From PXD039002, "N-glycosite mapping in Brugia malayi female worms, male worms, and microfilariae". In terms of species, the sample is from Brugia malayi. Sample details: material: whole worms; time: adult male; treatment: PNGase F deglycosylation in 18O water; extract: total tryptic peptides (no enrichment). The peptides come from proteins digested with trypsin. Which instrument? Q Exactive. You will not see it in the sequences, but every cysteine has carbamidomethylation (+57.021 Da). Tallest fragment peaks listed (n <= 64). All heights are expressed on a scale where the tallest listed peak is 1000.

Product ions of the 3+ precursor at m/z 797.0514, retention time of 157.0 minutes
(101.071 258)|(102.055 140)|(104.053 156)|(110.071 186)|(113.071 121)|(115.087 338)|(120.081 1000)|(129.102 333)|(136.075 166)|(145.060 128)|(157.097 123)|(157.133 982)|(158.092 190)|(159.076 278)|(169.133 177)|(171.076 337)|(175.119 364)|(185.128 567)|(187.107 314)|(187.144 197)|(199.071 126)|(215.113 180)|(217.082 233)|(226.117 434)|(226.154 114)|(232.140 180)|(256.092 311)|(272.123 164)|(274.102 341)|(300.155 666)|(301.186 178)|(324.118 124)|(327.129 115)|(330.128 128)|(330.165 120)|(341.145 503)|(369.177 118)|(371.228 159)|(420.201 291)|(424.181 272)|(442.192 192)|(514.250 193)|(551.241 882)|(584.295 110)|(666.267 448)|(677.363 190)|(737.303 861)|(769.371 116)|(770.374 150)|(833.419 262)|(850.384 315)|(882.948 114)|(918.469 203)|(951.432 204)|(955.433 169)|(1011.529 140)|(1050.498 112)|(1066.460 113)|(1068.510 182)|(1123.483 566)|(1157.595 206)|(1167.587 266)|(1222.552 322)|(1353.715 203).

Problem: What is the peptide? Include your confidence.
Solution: ALDVDPQDTLVVGDTLADMGMGR 99%

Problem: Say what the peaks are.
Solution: [(157.133, "a2"), (551.241, "y5"), (737.303, "y7"), (300.155, "b3"), (185.128, "b2"), (1123.483, "y11"), (341.145, "DPQ internal"), (666.267, "y6"), (226.117, "PQ internal"), (175.119, "y1"), (274.102, "GDT internal"), (129.102, "VG-CO internal"), (1222.552, "y12"), (850.384, "y8"), (256.092, "GDT-H2O internal"), (420.201, "y4"), (1167.587, "b11"), (101.071, "immonium Q"), (217.082, "DT internal"), (951.432, "y9"), (514.250, "b5"), (442.192, "PQDT internal"), (158.092, "y1-NH3"), (1068.510, "b10"), (215.113, "y2-NH3"), (232.140, "y2"), (955.433, "b9"), (272.123, "VGD internal"), (104.053, "immonium M"), (330.128, "DVD internal"), (199.071, "DT-H2O internal"), (157.097, "VG internal"), (330.165, "DTL internal"), (1066.460, "y10"), (1050.498, "b10-H2O")]
Further peaks fit a co-eluting peptide: KPIVLDDETPKADENVAPVGESEELVLGPK/4 at m/z 797.92, with b2 226.154, y3 301.186, b9 1011.529, y11 1157.595, y13 1353.715